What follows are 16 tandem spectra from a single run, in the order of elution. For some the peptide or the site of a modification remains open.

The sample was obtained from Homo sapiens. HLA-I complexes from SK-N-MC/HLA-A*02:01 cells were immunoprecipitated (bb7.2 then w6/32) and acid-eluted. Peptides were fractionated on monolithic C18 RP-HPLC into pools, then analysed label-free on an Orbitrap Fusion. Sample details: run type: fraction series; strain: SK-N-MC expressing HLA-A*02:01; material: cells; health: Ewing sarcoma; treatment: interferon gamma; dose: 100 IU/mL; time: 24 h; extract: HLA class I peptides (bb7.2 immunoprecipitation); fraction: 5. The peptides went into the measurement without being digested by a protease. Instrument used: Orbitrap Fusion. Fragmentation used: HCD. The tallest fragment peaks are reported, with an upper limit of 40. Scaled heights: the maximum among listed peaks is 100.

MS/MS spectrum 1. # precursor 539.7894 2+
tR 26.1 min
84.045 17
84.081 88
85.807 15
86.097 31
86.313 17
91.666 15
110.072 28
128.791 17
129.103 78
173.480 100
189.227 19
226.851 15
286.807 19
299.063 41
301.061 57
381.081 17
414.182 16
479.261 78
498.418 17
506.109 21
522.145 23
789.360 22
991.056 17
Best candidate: unidentified

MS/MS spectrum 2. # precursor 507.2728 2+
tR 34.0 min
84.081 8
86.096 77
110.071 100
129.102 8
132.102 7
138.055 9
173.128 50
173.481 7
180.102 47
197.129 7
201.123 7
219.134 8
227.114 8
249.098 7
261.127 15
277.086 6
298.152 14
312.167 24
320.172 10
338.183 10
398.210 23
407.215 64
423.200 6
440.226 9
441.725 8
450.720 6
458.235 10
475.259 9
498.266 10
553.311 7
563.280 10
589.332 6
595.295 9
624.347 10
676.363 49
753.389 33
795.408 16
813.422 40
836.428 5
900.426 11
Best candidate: SLHSRVDSL
Confidence: probable
Elemental formula: C42H72N14O15 | Bonds covered: 5 of 8 | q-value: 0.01 | Source protein: RUN and FYVE domain-containing protein 2 (RUFY2, Q8WXA3)
Annotation: {"86.10": "immonium L/I", "110.07": "immonium H", "132.10": "y(1)", "173.13": "a(2)", "201.12": "b(2)", "219.13": "y(2)", "320.17": "b(3)-H2O", "338.18": "b(3)", "398.21": "b(7)++", "407.22": "y(7)++", "441.73": "b(8)++", "458.24": "internal SRVD", "498.27": "parent-H2O++", "589.33": "y(5)", "676.36": "y(6)", "795.41": "b(7)", "813.42": "y(7)"}
Likely interfering peptide: IM[+15.9949]EAIQHGV (2+), giving b(2) 261.13, y(3) 312.17, y(4) 440.23, y(5) 553.31, y(6) 624.35, y(7) 753.39, y(8) 900.43

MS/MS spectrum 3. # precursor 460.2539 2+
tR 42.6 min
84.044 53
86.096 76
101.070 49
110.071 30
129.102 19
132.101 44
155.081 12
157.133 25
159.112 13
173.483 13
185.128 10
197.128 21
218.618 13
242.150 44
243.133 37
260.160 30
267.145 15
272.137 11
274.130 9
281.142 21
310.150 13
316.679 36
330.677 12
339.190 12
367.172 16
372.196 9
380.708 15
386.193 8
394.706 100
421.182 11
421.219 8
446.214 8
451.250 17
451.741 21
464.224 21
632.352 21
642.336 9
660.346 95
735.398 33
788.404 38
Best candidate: ATHGPPVQL
Confidence: probable
Elemental formula: C41H66N12O12 | Bonds covered: 6 of 8 | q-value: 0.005 | Source protein: Transducin-like enhancer protein 3 (TLE3, Q04726)
Annotation: {"84.04": "immonium Q-NH3", "86.10": "immonium L/I", "101.07": "immonium Q", "110.07": "immonium H", "132.10": "y(1)", "155.08": "b(2)-H2O", "197.13": "internal PV", "242.15": "y(2)-H2O", "243.13": "y(2)-NH3", "260.16": "y(2)", "272.14": "b(6)-H2O++", "281.14": "b(6)++", "310.15": "b(3)", "330.68": "b(7)++", "367.17": "b(4)", "386.19": "b(8)-NH3++", "394.71": "b(8)++", "446.21": "b(5)-H2O", "451.25": "parent-H2O++", "451.74": "parent-NH3++", "464.22": "b(5)", "632.35": "a(7)", "642.34": "b(7)-H2O", "660.35": "b(7)", "788.40": "b(8)"}

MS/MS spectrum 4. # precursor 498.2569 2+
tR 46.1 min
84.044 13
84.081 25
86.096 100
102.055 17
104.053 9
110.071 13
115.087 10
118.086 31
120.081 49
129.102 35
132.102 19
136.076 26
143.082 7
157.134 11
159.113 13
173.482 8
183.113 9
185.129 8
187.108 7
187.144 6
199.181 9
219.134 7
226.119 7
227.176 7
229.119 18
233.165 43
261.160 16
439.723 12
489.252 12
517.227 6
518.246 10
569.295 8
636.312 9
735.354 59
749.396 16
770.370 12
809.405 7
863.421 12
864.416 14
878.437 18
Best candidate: FISDKDASI
Confidence: possible
Annotation: {"84.08": "immonium K-NH3", "86.10": "immonium L/I", "120.08": "immonium F", "132.10": "y(1)", "219.13": "y(2)", "233.17": "a(2)", "261.16": "b(2)", "489.25": "parent-H2O++", "735.35": "y(7)", "864.42": "b(8)"}

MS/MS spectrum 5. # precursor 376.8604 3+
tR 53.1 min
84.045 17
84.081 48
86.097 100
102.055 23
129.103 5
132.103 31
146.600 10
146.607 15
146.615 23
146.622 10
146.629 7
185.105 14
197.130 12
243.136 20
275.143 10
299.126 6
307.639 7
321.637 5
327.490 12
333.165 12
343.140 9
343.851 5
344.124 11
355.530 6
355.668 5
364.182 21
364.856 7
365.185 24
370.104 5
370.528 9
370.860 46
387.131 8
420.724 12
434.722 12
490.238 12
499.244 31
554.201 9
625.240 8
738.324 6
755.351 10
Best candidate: not identified

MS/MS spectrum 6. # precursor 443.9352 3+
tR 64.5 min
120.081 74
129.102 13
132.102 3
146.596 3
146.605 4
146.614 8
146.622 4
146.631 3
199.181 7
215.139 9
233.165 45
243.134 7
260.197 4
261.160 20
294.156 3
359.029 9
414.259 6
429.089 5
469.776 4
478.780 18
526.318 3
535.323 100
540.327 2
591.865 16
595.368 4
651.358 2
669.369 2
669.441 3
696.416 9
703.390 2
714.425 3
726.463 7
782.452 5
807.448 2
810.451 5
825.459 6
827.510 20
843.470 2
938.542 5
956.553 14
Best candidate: FLIETGPRGVKL
Confidence: confident
Elemental formula: C62H104N16O16 | Bonds covered: 8 of 11 | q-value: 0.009 | Source protein: Tensin-1 (TNS1, Q9HBL0)
Annotation: {"120.08": "immonium F", "132.10": "y(1)", "215.14": "internal IE-CO", "233.17": "a(2)", "243.13": "internal IE", "260.20": "y(2)", "261.16": "b(2)", "414.26": "y(8)++", "469.78": "y(9)-H2O++", "478.78": "y(9)++", "526.32": "y(10)-H2O++", "535.32": "y(10)++", "591.87": "y(11)++", "669.44": "y(6)", "726.46": "y(7)", "827.51": "y(8)", "938.54": "y(9)-H2O", "956.55": "y(9)"}

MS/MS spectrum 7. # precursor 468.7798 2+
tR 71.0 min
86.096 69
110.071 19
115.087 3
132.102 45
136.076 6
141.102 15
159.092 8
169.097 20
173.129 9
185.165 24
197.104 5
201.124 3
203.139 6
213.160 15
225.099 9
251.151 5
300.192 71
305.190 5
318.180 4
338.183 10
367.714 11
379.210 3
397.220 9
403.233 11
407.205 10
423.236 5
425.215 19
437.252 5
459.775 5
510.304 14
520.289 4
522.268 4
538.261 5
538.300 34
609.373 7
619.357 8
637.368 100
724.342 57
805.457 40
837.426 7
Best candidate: SLSHLVPAL
Confidence: probable
Elemental formula: C43H73N11O12 | Bonds covered: 6 of 8 | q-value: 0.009 | Source protein: Integrator complex subunit 4 (INTS4, Q96HW7)
Annotation: {"86.10": "immonium L/I", "110.07": "immonium H", "132.10": "y(1)", "141.10": "internal PA-CO", "169.10": "internal PA", "173.13": "a(2)", "185.17": "internal LV-CO", "197.10": "internal SH-CO", "201.12": "b(2)", "203.14": "y(2)", "213.16": "internal LV", "225.10": "internal SH", "251.15": "internal HL", "300.19": "y(3)", "338.18": "internal LSH", "367.71": "b(7)++", "397.22": "a(4)", "403.23": "b(8)++", "407.21": "b(4)-H2O", "425.22": "b(4)", "437.25": "internal SHLV", "459.78": "parent-H2O++", "510.30": "a(5)", "520.29": "b(5)-H2O", "538.30": "b(5)", "609.37": "a(6)", "619.36": "b(6)-H2O", "637.37": "b(6)", "805.46": "b(8)"}

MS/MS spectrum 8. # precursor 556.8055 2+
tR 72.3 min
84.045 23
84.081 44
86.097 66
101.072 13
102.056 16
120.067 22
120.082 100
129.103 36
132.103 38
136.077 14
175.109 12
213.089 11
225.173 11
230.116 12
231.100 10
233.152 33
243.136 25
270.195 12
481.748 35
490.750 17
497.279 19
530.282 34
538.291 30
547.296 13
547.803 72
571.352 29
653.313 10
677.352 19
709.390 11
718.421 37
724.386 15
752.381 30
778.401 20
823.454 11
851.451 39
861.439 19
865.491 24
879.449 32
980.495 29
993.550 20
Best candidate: KTLEVFFQT
Confidence: probable
Elemental formula: C53H81N11O15 | Bonds covered: 4 of 8 | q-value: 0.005 | Source protein: Alpha-protein kinase 2 (ALPK2, Q86TB3)
Annotation: {"84.05": "immonium E-H2O", "84.08": "immonium K-NH3", "86.10": "immonium L/I", "101.07": "immonium Q", "102.06": "y(1)-H2O", "120.07": "y(1)", "120.08": "immonium F", "230.12": "y(2)-H2O", "231.10": "y(2)-NH3", "243.14": "internal LE", "497.28": "b(8)++", "547.80": "parent-H2O++", "571.35": "b(5)", "718.42": "b(6)", "865.49": "b(7)", "993.55": "b(8)"}

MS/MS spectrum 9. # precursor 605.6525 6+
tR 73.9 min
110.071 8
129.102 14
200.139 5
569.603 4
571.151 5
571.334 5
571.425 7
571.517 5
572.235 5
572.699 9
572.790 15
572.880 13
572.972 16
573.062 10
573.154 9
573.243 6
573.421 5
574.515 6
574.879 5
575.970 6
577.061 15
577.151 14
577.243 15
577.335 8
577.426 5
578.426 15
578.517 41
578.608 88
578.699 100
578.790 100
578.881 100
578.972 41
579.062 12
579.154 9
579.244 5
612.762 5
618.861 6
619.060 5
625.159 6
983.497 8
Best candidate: not identified

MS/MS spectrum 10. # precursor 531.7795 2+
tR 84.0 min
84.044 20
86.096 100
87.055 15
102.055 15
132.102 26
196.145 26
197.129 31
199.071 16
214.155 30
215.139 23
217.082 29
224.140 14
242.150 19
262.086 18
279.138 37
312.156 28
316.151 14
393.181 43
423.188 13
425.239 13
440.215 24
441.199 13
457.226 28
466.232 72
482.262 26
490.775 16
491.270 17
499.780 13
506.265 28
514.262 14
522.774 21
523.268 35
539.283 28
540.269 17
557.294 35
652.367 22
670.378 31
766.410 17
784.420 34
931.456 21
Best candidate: unidentified

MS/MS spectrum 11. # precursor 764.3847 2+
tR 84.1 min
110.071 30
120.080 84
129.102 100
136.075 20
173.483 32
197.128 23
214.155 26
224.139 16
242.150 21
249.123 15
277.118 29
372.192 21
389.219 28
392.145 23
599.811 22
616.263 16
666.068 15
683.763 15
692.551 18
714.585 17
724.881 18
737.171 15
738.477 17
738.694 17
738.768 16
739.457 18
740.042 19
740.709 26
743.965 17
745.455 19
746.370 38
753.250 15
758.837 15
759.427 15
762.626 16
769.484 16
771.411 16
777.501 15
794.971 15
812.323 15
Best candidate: unidentified

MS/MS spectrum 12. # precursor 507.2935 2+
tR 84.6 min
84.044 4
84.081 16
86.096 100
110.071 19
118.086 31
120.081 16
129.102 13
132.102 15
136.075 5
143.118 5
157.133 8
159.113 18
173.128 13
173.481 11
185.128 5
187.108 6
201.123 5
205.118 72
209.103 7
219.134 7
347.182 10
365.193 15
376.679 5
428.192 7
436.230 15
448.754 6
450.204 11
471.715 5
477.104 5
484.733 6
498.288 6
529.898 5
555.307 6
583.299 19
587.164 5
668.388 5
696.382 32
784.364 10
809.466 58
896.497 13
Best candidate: NLHAFLISV
Confidence: probable
Elemental formula: C48H76N12O12 | Bonds covered: 6 of 8 | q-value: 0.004 | Source protein: F-box/LRR-repeat protein 18 (FBXL18, Q96ME1)
Annotation: {"86.10": "immonium L/I", "110.07": "immonium H", "118.09": "y(1)", "120.08": "immonium F", "173.13": "internal IS-CO", "187.11": "y(2)-H2O", "201.12": "internal IS", "205.12": "y(2)", "209.10": "internal HA", "347.18": "b(3)-H2O", "365.19": "b(3)", "436.23": "b(4)", "448.75": "b(8)++", "498.29": "parent-H2O++", "555.31": "a(5)", "583.30": "b(5)", "668.39": "a(6)", "696.38": "b(6)", "809.47": "b(7)", "896.50": "b(8)"}

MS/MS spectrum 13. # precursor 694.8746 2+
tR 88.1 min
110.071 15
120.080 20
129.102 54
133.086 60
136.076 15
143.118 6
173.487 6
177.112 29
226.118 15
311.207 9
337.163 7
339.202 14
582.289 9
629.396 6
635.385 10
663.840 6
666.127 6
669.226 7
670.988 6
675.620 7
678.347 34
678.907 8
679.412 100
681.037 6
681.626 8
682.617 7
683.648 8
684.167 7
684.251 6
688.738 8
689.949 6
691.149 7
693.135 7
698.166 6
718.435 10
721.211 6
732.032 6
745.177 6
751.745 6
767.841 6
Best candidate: no peptide assigned

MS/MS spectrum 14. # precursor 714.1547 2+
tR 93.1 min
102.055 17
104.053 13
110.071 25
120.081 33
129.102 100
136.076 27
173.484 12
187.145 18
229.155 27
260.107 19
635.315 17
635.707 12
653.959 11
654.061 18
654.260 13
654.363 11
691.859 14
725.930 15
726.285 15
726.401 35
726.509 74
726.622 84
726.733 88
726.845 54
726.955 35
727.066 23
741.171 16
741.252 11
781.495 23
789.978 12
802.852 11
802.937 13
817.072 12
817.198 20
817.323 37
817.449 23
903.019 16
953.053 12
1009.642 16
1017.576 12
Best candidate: unknown

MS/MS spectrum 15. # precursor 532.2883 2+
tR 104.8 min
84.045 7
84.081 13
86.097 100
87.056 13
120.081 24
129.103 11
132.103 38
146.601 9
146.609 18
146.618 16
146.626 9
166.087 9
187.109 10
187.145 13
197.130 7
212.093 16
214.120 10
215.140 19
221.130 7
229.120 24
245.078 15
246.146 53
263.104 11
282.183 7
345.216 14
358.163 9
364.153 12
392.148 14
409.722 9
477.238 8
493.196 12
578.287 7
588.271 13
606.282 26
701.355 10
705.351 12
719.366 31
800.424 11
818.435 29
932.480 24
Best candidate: none found

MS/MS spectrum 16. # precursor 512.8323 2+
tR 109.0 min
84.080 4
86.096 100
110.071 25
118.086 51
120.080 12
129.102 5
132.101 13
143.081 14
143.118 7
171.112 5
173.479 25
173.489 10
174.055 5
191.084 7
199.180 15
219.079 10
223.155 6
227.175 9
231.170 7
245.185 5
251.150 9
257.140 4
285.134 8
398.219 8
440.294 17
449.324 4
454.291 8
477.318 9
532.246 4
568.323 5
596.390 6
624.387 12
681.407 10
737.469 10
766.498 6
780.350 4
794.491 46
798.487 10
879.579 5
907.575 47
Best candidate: FHLLLIGVI
Confidence: likely
Annotation: {"86.10": "immonium L/I", "110.07": "immonium H", "120.08": "immonium F", "132.10": "y(1)", "143.12": "internal IG-CO", "171.11": "internal IG", "199.18": "internal LL-CO", "223.16": "internal HL-CO", "227.18": "internal LL", "231.17": "y(2)", "251.15": "internal HL", "257.14": "a(2)", "285.13": "b(2)", "398.22": "b(3)", "477.32": "internal HLLL", "596.39": "a(5)", "624.39": "b(5)", "737.47": "b(6)", "766.50": "a(7)", "794.49": "b(7)"}